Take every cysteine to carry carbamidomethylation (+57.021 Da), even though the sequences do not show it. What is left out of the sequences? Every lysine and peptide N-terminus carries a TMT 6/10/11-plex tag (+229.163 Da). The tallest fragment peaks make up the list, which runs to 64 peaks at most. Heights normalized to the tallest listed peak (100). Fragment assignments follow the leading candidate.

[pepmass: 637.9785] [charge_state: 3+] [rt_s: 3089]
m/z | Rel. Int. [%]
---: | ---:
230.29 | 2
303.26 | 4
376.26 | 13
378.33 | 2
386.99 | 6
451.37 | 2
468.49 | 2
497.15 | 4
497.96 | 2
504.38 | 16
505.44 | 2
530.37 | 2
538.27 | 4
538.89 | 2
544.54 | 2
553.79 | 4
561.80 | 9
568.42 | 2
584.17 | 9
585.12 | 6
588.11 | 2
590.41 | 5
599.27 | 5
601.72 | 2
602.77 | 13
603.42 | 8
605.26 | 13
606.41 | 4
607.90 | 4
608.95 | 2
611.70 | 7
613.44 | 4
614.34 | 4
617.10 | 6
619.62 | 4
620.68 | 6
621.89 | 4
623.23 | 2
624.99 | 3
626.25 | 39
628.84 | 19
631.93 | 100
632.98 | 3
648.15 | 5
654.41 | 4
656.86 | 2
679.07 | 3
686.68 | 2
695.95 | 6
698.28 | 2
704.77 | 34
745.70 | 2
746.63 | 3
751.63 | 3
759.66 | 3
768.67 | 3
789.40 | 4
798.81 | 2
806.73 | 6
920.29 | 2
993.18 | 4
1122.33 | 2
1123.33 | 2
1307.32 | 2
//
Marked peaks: 376.26 y1+, 504.38 y2+, 605.26 y3+, 303.26 y3++, 561.80 b7++, 654.41 b9++, 704.77 b10++, 631.93 prec-H2O+++, 505.44 y2+ isotope, 606.41 y3+ isotope
Best candidate: MEENMEEGQTQK (very high)
Mods: only the fixed ones; Formula: C72[13C]8H132N18[15N]2O29S2; Explained intensity: 44%; Protein match: Neuronal membrane glycoprotein M6-a (Gpm6a, P35802); Taxon: Mus musculus; Precursor neutral mass: 1910.914 Da; Residues the ladder does not order: M1-E7, G8-Q9

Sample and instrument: The sample was sourced from Mus musculus. Digested with trypsin. Precursors were fragmented using CID. Low-resolution MS/MS; allow 0.5 m/z on fragment masses.